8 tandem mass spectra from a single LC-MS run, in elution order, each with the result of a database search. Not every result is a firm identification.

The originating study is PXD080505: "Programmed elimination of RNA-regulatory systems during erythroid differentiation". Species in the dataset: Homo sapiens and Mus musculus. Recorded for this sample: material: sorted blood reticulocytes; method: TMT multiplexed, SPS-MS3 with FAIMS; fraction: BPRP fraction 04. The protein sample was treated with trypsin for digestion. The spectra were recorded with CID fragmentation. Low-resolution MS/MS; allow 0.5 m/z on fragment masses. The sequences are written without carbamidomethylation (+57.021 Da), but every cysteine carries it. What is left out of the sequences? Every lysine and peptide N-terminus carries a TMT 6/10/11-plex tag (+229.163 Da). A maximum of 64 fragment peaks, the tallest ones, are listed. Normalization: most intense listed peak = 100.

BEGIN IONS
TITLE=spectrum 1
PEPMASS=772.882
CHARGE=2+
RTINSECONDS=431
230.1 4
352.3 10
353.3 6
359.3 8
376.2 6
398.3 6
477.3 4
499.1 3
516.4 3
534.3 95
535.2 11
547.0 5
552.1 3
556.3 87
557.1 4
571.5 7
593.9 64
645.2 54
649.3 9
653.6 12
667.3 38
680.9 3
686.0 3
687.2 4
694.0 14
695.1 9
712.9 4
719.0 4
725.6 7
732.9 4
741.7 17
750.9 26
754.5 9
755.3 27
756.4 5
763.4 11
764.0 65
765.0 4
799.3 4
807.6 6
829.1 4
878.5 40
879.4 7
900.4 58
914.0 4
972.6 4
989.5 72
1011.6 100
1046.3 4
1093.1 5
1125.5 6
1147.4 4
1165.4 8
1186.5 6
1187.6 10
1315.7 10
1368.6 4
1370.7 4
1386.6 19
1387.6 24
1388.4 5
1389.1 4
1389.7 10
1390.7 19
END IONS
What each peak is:
1011.6  b8
534.3  y3
556.3  y9-H2O++
764.0  prec-H2O++
593.9  y10++
878.5  y7
667.3  b4
535.2  y3 isotope
649.3  y4 or b4-H2O
359.3  b1
1186.5  y10
398.3  b2-H2O
376.2  y1
807.6  y6
477.3  y2
516.4  y3-H2O
Assignment: EGNDATGDGTK and a sodium ion in place of a proton (+21.982 Da), position not fixed by the fragments
Assignment confidence: 90%
Not ruled out: none close

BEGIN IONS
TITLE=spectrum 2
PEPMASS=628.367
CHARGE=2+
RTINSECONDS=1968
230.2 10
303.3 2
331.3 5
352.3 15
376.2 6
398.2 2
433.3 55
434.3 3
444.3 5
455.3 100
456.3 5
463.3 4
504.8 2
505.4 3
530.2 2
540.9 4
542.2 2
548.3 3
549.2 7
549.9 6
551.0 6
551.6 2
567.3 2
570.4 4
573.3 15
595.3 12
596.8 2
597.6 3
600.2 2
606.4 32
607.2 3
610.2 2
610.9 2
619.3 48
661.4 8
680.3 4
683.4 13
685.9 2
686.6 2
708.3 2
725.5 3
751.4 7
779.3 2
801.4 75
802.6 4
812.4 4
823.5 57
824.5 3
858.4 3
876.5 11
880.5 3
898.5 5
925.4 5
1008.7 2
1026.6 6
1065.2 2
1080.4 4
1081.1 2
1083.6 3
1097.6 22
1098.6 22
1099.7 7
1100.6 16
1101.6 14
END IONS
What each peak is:
823.5  b5
433.3  y2
619.3  prec-H2O++
573.3  b3
683.4  y4
376.2  y1
331.3  b1
925.4  y6
444.3  b2
463.3  y6++
812.4  y5
570.4  y3
824.5  b5 isotope
880.5  b6
434.3  y2 isotope
686.6  b4
303.3  a1
Assignment: TIELDGK + a sodium ion in place of a proton (+21.982 Da) (site open)
Assignment confidence: 90%
Not ruled out: none close

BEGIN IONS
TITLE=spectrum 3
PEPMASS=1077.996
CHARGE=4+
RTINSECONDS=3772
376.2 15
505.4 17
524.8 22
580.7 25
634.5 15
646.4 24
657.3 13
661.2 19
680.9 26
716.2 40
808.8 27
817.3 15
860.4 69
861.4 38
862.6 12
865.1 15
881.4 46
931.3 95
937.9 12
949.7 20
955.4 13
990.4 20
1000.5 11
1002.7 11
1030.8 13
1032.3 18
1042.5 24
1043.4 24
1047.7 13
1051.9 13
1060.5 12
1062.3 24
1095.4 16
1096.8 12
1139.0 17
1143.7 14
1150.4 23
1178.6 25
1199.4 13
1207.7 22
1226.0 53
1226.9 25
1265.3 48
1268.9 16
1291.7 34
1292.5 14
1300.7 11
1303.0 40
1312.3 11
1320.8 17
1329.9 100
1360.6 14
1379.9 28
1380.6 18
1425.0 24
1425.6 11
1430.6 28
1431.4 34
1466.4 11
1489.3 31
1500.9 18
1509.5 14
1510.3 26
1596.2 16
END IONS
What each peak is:
1329.9  y21++
1265.3  y20++
881.4  b6
1291.7  b10 or b23++
1430.6  y23++
1178.6  b9
1042.5  y16++
1425.0  b25++
1207.7  y19++
990.4  y6
949.7  y14++
1380.6  y22++
505.4  y2
1320.8  y21-H2O++
1596.2  b28++
376.2  y1
634.5  y3
1360.6  b11-H2O or b24++
1466.4  y24++
Assignment: STTSDCPSLLSATTEDCLGGEAVDEQSQQENLEEK with a sodium ion in place of a proton (+21.982 Da) (unlocalised)
Assignment confidence: 40%
Not ruled out: another sequence or form (60%)

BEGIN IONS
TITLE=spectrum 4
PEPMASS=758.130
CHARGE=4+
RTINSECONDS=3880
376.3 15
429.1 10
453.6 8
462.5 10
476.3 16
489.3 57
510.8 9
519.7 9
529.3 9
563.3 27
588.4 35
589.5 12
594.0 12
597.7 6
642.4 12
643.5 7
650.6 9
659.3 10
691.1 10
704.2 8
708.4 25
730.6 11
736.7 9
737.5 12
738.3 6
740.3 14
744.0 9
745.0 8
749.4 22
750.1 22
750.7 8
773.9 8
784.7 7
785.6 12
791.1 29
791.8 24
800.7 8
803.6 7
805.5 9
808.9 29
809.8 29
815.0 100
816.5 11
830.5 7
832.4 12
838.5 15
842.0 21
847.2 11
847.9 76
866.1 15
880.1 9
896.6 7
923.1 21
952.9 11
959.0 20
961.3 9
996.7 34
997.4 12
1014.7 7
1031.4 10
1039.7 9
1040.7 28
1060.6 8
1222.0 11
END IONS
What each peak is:
489.3  y2
588.4  y3
996.7  y15++ or b16++
563.3  y8++
923.1  y14++
476.3  b7++
866.1  y13++
376.3  y1
740.3  b5-NH3
642.4  y4-NH3
589.5  y3 isotope
1222.0  b20++
816.5  y12++
952.9  b15++
659.3  y4
650.6  b10++
519.7  b8++ or y7++
529.3  b3
1060.6  b17++
Assignment: SIVNNGHSFNVEFDDSQDNAVLK plus a sodium ion in place of a proton (+21.982 Da), site not determined
Assignment confidence: 90%
Not ruled out: none close

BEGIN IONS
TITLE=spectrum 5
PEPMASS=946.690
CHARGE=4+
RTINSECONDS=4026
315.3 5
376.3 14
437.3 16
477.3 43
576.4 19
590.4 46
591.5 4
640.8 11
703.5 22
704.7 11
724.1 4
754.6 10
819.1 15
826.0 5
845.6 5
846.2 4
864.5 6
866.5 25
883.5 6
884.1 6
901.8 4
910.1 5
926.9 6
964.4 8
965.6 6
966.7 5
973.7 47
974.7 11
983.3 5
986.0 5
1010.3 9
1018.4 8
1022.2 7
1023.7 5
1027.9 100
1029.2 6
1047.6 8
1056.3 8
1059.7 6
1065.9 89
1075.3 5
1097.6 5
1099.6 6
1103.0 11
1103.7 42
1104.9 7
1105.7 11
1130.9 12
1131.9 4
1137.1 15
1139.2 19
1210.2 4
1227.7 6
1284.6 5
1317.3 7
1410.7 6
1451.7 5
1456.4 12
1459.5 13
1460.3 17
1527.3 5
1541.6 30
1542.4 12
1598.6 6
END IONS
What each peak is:
590.4  y3
477.3  y2
1541.6  b23++
866.5  y5
703.5  y4
1139.2  y17++
576.4  b7++
437.3  b5++
819.1  b11++
376.3  y1
1459.5  b22++
1456.4  y22++
640.8  b8++
754.6  b10++
1010.3  y15++
1047.6  b15++
1317.3  y20++
926.9  b13++
883.5  b12++
1284.6  b19++
910.1  y13++
315.3  b3++
724.1  y10++
591.5  y3 isotope
Assignment: RQDEDYDEQVEESLQDEDDNDVYILTK with a sodium ion in place of a proton (+21.982 Da); the site is not settled
Assignment confidence: 90%
Not ruled out: none close

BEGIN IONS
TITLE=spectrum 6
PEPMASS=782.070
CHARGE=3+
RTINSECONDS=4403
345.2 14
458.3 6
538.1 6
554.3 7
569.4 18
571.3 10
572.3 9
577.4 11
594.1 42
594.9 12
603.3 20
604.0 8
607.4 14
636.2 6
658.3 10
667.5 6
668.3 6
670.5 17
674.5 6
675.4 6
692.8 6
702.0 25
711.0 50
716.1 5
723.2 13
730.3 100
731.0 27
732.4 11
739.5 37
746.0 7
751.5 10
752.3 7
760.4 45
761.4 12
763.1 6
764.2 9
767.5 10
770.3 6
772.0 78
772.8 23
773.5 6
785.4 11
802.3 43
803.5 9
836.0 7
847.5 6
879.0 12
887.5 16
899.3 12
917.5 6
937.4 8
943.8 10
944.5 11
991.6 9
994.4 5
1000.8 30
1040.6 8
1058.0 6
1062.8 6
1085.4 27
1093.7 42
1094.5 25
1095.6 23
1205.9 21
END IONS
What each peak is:
772.0  b12++
802.3  y9
1000.8  y20++ or b18++
1085.4  b20++
670.5  b4
887.5  y18++
345.2  y3 or b1
723.2  y14++
577.4  y12++
785.4  y9-NH3
571.3  b3
943.8  y19++
803.5  y9 isotope
991.6  b18-H2O++ or y20-H2O++
1040.6  y11
836.0  b13++
763.1  b12-H2O++
674.5  y8
458.3  b2
1062.8  b8
Assignment: DLLVTGAYEITDQSGGAGGLR and a sodium ion in place of a proton (+21.982 Da), position not fixed by the fragments
Assignment confidence: 90%
Not ruled out: none close

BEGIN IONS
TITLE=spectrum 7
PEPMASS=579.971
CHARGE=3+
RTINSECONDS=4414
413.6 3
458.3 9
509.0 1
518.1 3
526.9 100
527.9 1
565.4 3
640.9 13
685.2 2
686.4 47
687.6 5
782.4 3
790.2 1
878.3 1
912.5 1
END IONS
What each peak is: nothing assigned
Assignment: no peptide assigned

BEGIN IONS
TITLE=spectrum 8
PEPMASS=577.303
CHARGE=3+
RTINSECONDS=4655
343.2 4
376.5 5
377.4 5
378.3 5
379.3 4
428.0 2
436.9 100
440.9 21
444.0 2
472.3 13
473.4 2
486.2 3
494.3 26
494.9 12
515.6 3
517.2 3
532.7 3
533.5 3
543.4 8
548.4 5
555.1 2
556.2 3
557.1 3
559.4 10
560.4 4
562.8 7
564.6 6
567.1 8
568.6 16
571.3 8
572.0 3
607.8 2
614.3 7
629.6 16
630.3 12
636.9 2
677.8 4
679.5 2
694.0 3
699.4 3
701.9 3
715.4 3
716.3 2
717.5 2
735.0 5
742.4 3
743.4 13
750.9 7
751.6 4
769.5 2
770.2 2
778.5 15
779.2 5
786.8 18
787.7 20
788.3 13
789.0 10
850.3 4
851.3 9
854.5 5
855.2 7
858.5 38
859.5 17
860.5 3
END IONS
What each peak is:
494.3  y8++
440.9  b6++
629.6  y11++
778.5  b12++
472.3  b2
743.4  b5
571.3  prec-H2O+++
543.4  b3
343.2  b1
473.4  b2 isotope
Assignment: LEAAEDIAYQLSR and a sodium ion in place of a proton (+21.982 Da), position not fixed by the fragments
Assignment confidence: 40%
Not ruled out: another sequence or form (60%)